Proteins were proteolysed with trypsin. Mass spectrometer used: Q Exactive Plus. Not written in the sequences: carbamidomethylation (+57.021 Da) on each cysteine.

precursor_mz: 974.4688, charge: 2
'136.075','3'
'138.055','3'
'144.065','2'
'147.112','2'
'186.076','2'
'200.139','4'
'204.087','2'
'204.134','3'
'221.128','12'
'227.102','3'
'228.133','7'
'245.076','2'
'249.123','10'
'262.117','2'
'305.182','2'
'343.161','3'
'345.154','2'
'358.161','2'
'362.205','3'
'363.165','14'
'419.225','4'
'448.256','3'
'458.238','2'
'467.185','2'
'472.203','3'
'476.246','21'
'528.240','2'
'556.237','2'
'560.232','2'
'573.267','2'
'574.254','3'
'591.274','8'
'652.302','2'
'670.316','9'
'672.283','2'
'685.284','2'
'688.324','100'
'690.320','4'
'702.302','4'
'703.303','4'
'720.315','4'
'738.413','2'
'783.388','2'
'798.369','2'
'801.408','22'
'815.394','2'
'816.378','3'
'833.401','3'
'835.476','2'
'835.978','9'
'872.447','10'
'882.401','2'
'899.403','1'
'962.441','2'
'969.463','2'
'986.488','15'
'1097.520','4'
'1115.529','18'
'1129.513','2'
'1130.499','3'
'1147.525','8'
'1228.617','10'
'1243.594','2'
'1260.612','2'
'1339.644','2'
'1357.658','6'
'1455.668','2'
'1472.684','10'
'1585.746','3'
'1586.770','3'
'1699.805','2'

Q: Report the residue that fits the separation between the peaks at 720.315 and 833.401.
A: The gap comes to 113.086. The residue that fits is leucine or isoleucine (L/I), residue mass 113.084.

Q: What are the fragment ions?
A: y1 +K 147.11; y2 +G 204.13; y3 +T 305.18; y4 +G 362.21; y5 +G 419.23; y8 +PDG 688.32; y9 +L 801.41; y10 +A 872.45; y11 +N 986.49; y12 +E 1115.53; y13 +L 1228.62; y17 1699.81; b2 +TF 249.12; b3 +N 363.17; b4 +L 476.25; b5 +D 591.27; b6 +E 720.32; b7 +L 833.40; b8 +E 962.44; b10 +NA 1147.53; b11 +L 1260.61; b12 +P 1357.66; b13 +D 1472.68; y8-H2O 670.32; y9-H2O 783.39; y11-NH3 969.46; y12-H2O 1097.52; b3-H2O 345.15; b4-H2O 458.24; b5-H2O 573.27; b5-NH3 574.25; b6-H2O 702.30; b7-H2O 815.39; b7-NH3 816.38; b10-H2O 1129.51; b10-NH3 1130.50; b11-NH3 1243.59; b12-H2O 1339.64; b13-NH3 1455.67; a2 221.13; a4 448.26; int. NL-CO 200.14; int. NL 228.13; int. DE 245.08; int. FN 262.12; int. NLD 343.16; int. LDE 358.16; int. NLDE 472.20

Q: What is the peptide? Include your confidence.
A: TFNLDELENALPDGGGTGK [99%]

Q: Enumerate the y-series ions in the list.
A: y1, y2, y3, y4, y5, y8, y9, y10, y11, y12, y13 and y17.

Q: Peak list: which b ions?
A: b2, b3, b4, b5, b6, b7, b8, b10, b11, b12 and b13.

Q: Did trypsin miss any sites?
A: No missed cleavages.

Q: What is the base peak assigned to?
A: The annotation at m/z 688.324 is y8, which stands for the last 8 residues (PDGGGTGK), charge 1+.